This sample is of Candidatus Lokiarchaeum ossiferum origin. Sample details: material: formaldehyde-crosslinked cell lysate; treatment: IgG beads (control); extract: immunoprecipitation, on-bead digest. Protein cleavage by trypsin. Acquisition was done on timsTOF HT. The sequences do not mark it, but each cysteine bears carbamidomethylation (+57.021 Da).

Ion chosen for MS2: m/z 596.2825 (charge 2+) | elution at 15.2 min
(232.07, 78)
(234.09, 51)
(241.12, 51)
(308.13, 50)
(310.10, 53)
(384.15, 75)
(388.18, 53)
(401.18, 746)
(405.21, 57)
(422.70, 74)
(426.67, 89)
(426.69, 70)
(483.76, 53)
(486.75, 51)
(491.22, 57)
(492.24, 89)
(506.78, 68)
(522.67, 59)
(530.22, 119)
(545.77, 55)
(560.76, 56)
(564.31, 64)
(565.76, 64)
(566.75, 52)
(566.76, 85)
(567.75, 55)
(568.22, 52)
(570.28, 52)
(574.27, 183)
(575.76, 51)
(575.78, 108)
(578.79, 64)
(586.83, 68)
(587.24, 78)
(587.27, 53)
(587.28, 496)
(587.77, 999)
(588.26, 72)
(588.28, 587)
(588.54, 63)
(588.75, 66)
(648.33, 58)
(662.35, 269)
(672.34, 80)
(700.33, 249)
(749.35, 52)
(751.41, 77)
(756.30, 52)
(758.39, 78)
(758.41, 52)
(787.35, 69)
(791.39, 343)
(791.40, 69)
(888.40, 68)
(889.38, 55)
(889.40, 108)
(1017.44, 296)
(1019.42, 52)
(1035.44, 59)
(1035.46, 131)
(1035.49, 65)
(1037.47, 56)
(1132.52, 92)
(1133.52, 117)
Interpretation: REDEGLSTER [99%]
Share of listed intensity explained: 53% | Bond coverage: 8 of 9 | From protein: Crotonobetainyl-CoA reductase (NEF87_003131, A0ABY6HW85) | Protein positions: 217-226 | Taxon: Candidatus Lokiarchaeum | Measured neutral mass: 1190.550 Da | Residues the ladder does not order: E2-D3
Peaks accounted for: 587.77: precursor-17^2, 401.18: b3, 587.28: precursor-18^2, 791.39: y7, 1017.44: b9, 662.35: y6, 700.33: b6, 1035.46: y9, 530.22: b4, 492.24: y4, 587.24: b5, 384.15: b3-17, 787.35: b7, 888.40: b8, 405.21: y3, 889.38: y8-17, 388.18: y3-17